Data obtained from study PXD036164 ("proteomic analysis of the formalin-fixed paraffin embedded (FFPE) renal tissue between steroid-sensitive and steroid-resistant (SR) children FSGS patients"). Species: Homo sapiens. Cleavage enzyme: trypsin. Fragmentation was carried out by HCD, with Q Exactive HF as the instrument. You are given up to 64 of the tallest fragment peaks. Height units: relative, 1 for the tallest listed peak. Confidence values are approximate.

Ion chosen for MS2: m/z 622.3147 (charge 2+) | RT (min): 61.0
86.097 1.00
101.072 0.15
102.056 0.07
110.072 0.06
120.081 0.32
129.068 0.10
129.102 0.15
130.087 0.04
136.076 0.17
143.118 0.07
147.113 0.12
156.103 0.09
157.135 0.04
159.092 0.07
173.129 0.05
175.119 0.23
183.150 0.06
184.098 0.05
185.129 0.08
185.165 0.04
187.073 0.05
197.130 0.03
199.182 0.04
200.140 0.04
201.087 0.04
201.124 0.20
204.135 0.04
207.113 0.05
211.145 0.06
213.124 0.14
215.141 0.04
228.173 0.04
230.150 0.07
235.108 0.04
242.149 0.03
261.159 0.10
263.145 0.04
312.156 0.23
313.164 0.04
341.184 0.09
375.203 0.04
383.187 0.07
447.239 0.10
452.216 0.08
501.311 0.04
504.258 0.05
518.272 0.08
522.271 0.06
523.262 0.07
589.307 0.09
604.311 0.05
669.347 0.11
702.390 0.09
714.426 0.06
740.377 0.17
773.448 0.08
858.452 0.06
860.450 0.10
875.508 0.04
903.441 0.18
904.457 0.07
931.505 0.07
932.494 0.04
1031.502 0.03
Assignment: (fo)-ALQYAFFAER
Confidence in the match: high
Modified residues: formylation on the N-terminus | Mass error: +9.3 ppm | Explained intensity: 50% | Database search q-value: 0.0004 | Protein: Peroxisomal bifunctional enzyme (EHHADH, Q08426) | Protein positions: 267-276 | Organism: Homo sapiens
Assignments:
- immonium L/I, 86.097
- immonium Q, 101.072
- immonium E, 102.056
- immonium F, 120.081
- immonium Y, 136.076
- y1+, 175.119
- a2+, 185.129
- internal AE, 201.087
- internal YA-CO, 207.113
- b2+, 213.124
- internal YA, 235.108
- b3+, 341.184
- y3+, 375.203
- y7++, 452.216
- y4-H2O+, 504.258
- y4+, 522.271
- y5+, 669.347
- y6+, 740.377
- y7+, 903.441
- y8+, 1031.502